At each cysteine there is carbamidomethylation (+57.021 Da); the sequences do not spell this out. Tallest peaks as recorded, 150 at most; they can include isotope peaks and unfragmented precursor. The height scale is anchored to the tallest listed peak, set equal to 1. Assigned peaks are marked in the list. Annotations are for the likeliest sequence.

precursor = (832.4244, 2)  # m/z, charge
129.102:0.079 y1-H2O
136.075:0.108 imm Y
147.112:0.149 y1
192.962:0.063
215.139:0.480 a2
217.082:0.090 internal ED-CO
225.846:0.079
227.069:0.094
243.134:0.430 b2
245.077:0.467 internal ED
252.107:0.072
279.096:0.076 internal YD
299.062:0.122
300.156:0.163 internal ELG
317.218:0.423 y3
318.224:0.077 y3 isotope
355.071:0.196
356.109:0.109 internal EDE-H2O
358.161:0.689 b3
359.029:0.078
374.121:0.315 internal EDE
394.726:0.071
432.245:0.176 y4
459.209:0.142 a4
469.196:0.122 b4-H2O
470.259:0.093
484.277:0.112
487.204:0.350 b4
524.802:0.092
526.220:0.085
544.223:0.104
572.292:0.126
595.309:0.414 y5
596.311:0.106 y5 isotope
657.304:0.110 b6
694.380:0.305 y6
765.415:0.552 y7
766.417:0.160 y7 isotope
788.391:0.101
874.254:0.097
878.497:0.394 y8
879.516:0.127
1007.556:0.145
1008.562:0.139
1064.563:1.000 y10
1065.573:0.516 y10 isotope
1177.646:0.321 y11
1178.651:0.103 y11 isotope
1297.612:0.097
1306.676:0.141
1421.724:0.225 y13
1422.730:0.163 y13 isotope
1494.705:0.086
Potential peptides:
  IEDELGEIAVYDGIK (near certain)
Modifications: none; Chemical formula: C74H118N16O27; Theoretical neutral mass: 1662.8352 Da; Precursor mass error: -0.6 ppm; Bond coverage: 12 of 14; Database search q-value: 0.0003; Neutral mass: 1662.834 Da; Order not fixed by the main ion series: I1-E2, G13-I14

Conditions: The protein sample was treated with trypsin for digestion. Acquisition details: instrument Q Exactive HF, fragmentation HCD.